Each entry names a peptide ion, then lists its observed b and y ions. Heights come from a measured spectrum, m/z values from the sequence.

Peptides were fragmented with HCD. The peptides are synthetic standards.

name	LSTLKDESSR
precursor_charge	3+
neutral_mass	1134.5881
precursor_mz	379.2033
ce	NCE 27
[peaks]
- 511.759,1.000 (y(9)^2)
- 468.243,0.410 (y(8)^2)
- 593.253,0.360 (y(5))
- 361.177,0.300 (y(6)^2)
- 417.719,0.220 (y(7)^2)
- 721.348,0.210 (y(6))
- 478.226,0.130 (y(4))
- 201.123,0.100 (b(2))
- 349.183,0.080 (y(3))
- 834.432,0.050 (y(7))
- 175.119,0.030 (y(1))
- 262.151,0.020 (y(2))
END

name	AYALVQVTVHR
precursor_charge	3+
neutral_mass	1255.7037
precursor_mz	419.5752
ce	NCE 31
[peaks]
- 611.362,1.000 (y(5))
- 512.294,0.970 (y(4))
- 739.421,0.890 (y(6))
- 235.108,0.670 (b(2))
- 838.489,0.390 (y(7))
- 175.119,0.350 (y(1))
- 312.178,0.260 (y(2))
- 411.246,0.260 (y(3))
- 306.145,0.210 (b(3))
- 419.748,0.140 (y(7)^2)
- 370.214,0.100 (y(6)^2)
- 256.651,0.050 (y(4)^2)
- 419.229,0.050 (b(4))
- 511.809,0.050 (y(9)^2)
- 476.290,0.040 (y(8)^2)
- 306.185,0.030 (y(5)^2)
- 593.341,0.030 (y(10)^2)
- 951.573,0.030 (y(8))
- 206.127,0.020 (y(3)^2)
- 518.297,0.020 (b(5))
- 156.593,0.010 (y(2)^2)
END

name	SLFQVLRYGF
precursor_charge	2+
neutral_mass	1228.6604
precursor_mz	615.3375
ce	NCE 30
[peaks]
- 754.425,1.000 (y(6))
- 655.356,0.770 (y(5))
- 882.483,0.770 (y(7))
- 166.086,0.380 (y(1))
- 476.250,0.160 (b(4))
- 844.504,0.120 (b(7))
- 223.108,0.080 (y(2))
- 1064.589,0.070 (b(9))
- 201.123,0.050 (b(2))
- 1007.567,0.050 (b(8))
- 386.171,0.040 (y(3))
- 441.745,0.040 (y(7)^2)
- 575.319,0.040 (b(5))
- 348.192,0.030 (b(3))
- 422.756,0.030 (b(7)^2)
END

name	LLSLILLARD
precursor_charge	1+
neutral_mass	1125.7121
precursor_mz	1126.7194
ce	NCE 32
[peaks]
- 361.183,1.000 (y(3))
- 427.292,0.860 (b(4))
- 540.376,0.790 (b(5))
- 993.682,0.700 (b(9))
- 314.207,0.510 (b(3))
- 653.460,0.400 (b(6))
- 227.175,0.370 (b(2))
- 290.146,0.200 (y(2))
- 474.267,0.190 (y(4))
END

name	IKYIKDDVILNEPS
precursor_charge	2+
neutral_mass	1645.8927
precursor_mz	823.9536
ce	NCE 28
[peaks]
- 203.103,1.000 (y(2))
- 1444.805,0.350 (b(12))
- 1088.635,0.190 (b(9))
- 1201.719,0.150 (b(10))
- 722.906,0.140 (b(12)^2)
- 975.551,0.090 (b(8))
- 242.186,0.080 (b(2))
- 658.385,0.080 (b(11)^2)
- 1315.762,0.060 (b(11))
- 106.050,0.050 (y(1))
- 332.145,0.050 (y(3))
- 601.363,0.040 (b(10)^2)
- 646.429,0.040 (b(5))
- 1405.721,0.040 (y(12))
- 405.250,0.030 (b(3))
- 446.188,0.030 (y(4))
- 518.334,0.030 (b(4))
- 544.821,0.030 (b(9)^2)
- 559.272,0.030 (y(5))
- 771.425,0.030 (y(7))
- 1129.573,0.030 (y(10))
- 488.279,0.020 (b(8)^2)
- 672.356,0.020 (y(6))
- 876.483,0.020 (b(7))
END

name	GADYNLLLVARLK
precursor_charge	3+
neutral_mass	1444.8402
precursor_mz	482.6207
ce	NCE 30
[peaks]
- 699.488,1.000 (y(6))
- 659.398,0.990 (y(11)^2)
- 586.404,0.640 (y(5))
- 812.572,0.580 (y(7))
- 129.066,0.420 (b(2))
- 601.885,0.390 (y(10)^2)
- 487.335,0.380 (y(4))
- 520.353,0.290 (y(9)^2)
- 244.093,0.160 (b(3))
- 925.656,0.140 (y(8))
- 463.331,0.100 (y(8)^2)
- 416.298,0.090 (y(3))
- 350.247,0.080 (y(6)^2)
- 1039.699,0.080 (y(9))
- 406.789,0.070 (y(7)^2)
- 634.283,0.070 (b(6))
- 260.197,0.050 (y(2))
- 293.705,0.050 (y(5)^2)
- 147.113,0.040 (y(1))
- 521.199,0.030 (b(5))
END

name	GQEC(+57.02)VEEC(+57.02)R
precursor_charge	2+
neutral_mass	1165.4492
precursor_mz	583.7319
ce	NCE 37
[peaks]
- 593.235,1.000 (y(4))
- 981.376,0.910 (y(7))
- 852.334,0.810 (y(6))
- 186.087,0.790 (b(2))
- 692.303,0.740 (y(5))
- 335.150,0.560 (y(2))
- 464.192,0.440 (y(3))
- 175.119,0.210 (y(1))
- 315.130,0.180 (b(3))
- 297.121,0.040 (y(4)^2)
- 426.671,0.030 (y(6)^2)
- 475.161,0.020 (b(4))
END

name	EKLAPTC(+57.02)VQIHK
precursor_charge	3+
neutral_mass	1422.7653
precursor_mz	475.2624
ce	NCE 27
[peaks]
- 491.761,1.000 (y(8)^2)
- 527.279,0.340 (y(9)^2)
- 624.383,0.240 (y(5))
- 525.314,0.200 (y(4))
- 583.821,0.200 (y(10)^2)
- 784.413,0.200 (y(6))
- 284.172,0.130 (y(2))
- 397.256,0.090 (y(3))
- 982.514,0.090 (y(8))
- 147.113,0.080 (y(1))
- 392.710,0.080 (y(6)^2)
- 885.461,0.080 (y(7))
- 442.266,0.060 (b(4))
- 371.229,0.050 (b(3))
- 258.145,0.040 (b(2))
- 312.695,0.040 (y(5)^2)
- 800.397,0.040 (b(7))
- 443.234,0.030 (y(7)^2)
- 639.337,0.030 (b(11)^2)
- 640.366,0.030 (b(6))
- 539.319,0.020 (b(5))
- 647.869,0.020 (y(11)^2)
- 263.161,0.010 (y(4)^2)
- 899.466,0.010 (b(8))
END